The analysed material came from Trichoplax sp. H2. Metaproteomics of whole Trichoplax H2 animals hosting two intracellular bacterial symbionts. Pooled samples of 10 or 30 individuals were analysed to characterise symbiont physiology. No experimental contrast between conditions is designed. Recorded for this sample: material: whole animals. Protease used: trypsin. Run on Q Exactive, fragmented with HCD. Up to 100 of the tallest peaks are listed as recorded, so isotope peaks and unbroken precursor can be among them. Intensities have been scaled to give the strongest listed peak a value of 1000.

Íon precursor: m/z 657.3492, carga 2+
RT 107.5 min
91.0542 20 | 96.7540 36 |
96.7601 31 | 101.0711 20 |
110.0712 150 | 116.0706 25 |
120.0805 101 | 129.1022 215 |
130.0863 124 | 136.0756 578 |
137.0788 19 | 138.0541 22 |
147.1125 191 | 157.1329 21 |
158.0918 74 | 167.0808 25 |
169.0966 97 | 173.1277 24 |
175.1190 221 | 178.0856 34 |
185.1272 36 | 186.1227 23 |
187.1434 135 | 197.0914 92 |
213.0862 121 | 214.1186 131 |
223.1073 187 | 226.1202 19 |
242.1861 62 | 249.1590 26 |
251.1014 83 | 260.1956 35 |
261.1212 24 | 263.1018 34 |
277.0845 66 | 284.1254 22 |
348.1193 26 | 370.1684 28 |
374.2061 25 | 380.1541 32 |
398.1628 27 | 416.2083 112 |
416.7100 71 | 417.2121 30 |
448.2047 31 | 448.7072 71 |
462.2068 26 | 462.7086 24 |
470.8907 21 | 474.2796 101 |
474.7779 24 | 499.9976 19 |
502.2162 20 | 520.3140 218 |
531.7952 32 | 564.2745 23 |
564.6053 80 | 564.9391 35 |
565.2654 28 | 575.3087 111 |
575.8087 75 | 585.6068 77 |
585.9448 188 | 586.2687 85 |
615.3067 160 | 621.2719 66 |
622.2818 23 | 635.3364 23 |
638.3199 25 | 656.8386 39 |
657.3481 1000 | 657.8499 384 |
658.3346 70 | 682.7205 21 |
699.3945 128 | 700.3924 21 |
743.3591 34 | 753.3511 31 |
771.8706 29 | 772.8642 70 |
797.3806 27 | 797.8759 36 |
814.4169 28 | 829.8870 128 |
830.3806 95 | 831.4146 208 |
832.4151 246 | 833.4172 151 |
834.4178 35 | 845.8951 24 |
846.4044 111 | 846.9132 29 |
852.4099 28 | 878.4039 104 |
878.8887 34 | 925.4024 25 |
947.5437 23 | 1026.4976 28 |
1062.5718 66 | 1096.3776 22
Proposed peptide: TIREDQPWLR, fairly high, 90%
Formula: C58H92N18O17; Theoretical neutral mass: 1312.6888 Da; Mass error: -3.8 ppm; Matched intensity: 28%; Protein match: glutamate carboxypeptidase II (TRIADDRAFT_64334, B3SAI0); Measured neutral mass: 1312.684 Da; Residues whose order the peaks leave open: T1-E4
Peak assignments: immonium Q 101.0711 | y1-17 158.0918 | y1 175.1190 | a2 187.1434 | y3 474.2796 | b5 615.3067 | precursor^2 657.3481 | precursor^2 13C 657.8499 | y5 699.3945 | y5 13C 700.3924 | b6 743.3591 | y6-17 797.3806 | y6 814.4169 | b8 1026.4976